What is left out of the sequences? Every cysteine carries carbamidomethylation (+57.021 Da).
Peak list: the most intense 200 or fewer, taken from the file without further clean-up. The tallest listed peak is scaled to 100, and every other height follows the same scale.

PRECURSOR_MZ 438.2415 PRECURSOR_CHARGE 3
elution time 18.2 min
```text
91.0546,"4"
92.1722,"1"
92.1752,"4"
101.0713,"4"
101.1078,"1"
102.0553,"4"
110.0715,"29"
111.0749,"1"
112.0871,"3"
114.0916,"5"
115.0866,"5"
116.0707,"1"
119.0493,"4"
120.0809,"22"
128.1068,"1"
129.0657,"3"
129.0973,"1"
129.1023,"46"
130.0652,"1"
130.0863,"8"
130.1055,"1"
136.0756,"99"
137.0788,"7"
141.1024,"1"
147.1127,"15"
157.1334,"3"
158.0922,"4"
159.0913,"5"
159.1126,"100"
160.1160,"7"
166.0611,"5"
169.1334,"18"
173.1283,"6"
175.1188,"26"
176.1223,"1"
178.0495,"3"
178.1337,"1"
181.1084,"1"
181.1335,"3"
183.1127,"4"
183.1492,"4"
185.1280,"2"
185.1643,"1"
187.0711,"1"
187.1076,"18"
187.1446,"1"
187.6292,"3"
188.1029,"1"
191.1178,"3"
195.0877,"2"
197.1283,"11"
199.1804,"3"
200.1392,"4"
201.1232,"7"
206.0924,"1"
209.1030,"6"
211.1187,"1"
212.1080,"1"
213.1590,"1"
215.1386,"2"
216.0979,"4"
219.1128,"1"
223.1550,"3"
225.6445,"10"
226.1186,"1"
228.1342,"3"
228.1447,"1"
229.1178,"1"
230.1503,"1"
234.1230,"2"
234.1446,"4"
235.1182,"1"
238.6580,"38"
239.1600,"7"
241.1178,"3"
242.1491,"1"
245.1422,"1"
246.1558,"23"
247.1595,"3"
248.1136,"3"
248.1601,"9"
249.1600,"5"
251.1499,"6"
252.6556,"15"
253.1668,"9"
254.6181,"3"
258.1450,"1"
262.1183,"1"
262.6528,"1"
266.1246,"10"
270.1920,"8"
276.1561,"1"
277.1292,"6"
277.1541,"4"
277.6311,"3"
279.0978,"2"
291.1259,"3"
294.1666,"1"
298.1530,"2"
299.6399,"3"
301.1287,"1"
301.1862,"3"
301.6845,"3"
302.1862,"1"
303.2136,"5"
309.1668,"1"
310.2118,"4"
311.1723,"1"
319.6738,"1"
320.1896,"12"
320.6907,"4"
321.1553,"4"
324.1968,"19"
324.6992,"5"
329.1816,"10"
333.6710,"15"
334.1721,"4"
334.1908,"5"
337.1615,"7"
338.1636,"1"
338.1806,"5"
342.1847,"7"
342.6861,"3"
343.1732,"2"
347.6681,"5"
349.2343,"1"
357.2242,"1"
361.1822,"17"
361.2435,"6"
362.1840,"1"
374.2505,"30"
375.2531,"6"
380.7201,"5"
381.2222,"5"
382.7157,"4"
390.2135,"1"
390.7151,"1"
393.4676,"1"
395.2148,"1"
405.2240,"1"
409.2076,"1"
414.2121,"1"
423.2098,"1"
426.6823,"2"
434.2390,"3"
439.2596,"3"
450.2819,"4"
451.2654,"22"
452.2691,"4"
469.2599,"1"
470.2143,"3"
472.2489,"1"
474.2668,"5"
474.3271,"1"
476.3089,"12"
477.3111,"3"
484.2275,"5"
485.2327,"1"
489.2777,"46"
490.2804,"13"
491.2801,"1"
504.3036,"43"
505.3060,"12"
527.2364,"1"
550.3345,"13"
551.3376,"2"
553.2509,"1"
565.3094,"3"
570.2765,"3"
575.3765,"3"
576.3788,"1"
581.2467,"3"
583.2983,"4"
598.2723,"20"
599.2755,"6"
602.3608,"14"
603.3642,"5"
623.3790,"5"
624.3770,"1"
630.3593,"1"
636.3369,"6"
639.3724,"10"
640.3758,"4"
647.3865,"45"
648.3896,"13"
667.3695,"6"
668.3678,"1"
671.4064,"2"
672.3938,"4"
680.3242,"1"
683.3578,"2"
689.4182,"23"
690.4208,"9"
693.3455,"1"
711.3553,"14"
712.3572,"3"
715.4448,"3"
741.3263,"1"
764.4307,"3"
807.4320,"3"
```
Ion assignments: y1-H2O = 129.10, y4 = 489.28, y3 = 374.25, imm(H) = 110.07, imm(F) = 120.08, b6 = 598.27, y1 = 147.11, y5 = 602.36, b7 = 711.36, y4 isotope = 490.28, b3 = 266.12, y1-NH3 = 130.09, b4 = 337.16, b6 isotope = 599.28, y3 isotope = 375.25, y5 isotope = 603.36, y2 = 303.21, b5 = 484.23, b7-NH3 2+ = 347.67, a2 = 101.07, internal HAFN = 470.21, imm(R-NH3) = 112.09, y6 = 715.44, y5 2+ = 301.68, b6-NH3 2+ = 291.13, b7 isotope = 712.36, y3 2+ = 187.63, a6 = 570.28, b6-NH3 = 581.25, b6 2+ = 299.64, b3-H2O = 248.11, b2 = 129.07, internal DAR = 343.17, a7 = 683.36, y3-NH3 = 357.22, imm(K) = 101.11, y4 2nd isotope = 491.28, y4-NH3 = 472.25, imm(H) isotope = 111.07, y5 2+ isotope = 302.19, a4 = 309.17, y1-H2O isotope = 130.11, b5 isotope = 485.23, b7-H2O = 693.35, y4 2+ = 245.14, b4 isotope = 338.16
Likeliest peptide: AGHAFNLLDARK
Probability correct: 99%
Modifications: none; Chemical formula: C58H93N19O16; Monoisotopic mass: 1311.7048 Da; Explained intensity: 27%; Bonds covered: 10 of 11; Taxon: Aliivibrio salmonicida; Neutral mass: 1311.703 Da; Stretches of unproven order: A1-G2
Likely interfering peptide: LRPHYPVLYR (3+, m/z 438.59): y1 = 175.12, b2 = 270.19, y2 = 338.18, y3 = 451.27, b4 = 504.30, y4 = 550.33, y5 = 647.39, b5 = 667.37

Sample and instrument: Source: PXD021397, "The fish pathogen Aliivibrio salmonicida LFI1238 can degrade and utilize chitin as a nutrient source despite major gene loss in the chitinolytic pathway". The sample was taken from Aliivibrio salmonicida LFI1238. The study tests whether the fish pathogen Aliivibrio salmonicida LFI1238 can degrade and use chitin despite gene decay in its chitinolytic pathway. Proteomics was done on cultures grown on beta-chitin as the sole carbon source, split into supernatant, cell pellet and substrate-bound fractions, to detect the chitinase and lytic polysaccharide monooxygenases. Conditions of this sample: strain: LFI1238; medium: minimal medium with 1% beta-chitin as sole carbon source; time: mid-exponential phase. Cleavage enzyme: trypsin. Recorded with HCD fragmentation (instrument: Q Exactive).